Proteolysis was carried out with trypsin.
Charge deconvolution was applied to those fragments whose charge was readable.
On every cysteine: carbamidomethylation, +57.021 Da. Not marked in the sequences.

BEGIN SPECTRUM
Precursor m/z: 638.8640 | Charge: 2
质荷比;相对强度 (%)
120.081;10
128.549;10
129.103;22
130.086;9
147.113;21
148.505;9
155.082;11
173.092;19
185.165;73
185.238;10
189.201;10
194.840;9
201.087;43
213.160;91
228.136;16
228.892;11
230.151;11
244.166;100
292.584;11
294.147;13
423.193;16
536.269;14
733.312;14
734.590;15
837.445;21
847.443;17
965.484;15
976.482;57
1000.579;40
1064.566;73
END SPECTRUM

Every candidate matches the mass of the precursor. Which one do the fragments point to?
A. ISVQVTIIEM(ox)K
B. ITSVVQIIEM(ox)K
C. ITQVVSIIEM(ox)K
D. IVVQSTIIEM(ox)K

Answer: D, IVVQSTIIEM(ox)K.

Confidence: 0.99
Peak assignments: y1-18 (129.103), y1-17 (130.086), y1 (147.113), a2 (185.165), b2 (213.160), int(VQ) (228.136), y2-64 (230.151), y2 (294.147), y3 (423.193), y4 (536.269), y7 (837.445), y8 (965.484), y9 (1064.566)